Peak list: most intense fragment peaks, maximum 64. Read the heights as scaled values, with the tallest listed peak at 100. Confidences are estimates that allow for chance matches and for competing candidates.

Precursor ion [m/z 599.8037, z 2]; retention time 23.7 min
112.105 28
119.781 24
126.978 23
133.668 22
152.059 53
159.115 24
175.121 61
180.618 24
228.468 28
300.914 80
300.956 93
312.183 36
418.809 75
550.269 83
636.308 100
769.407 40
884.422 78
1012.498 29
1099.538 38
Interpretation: VSQDTNELHR (confidence 0.99)
Modifications: none | Chemical formula: C48H79N17O19 | Precursor error: +15.9 ppm | Matched intensity: 33% | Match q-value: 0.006 | From protein: Septation ring formation regulator EzrA (ezrA, A0AAW8RAJ8) | Location: 204-213 | Residues the ladder does not order: Q3-D4, T5-L8
Fragment matches: 175.121 y1 +R; 312.183 y2 +H; 769.407 y6; 1012.498 y8 +QD; 1099.538 y9 +S; 550.269 y9 2+; 159.115 a2

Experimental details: Proteins were digested with trypsin. Fragmentation by HCD; spectra measured on Q Exactive HF-X.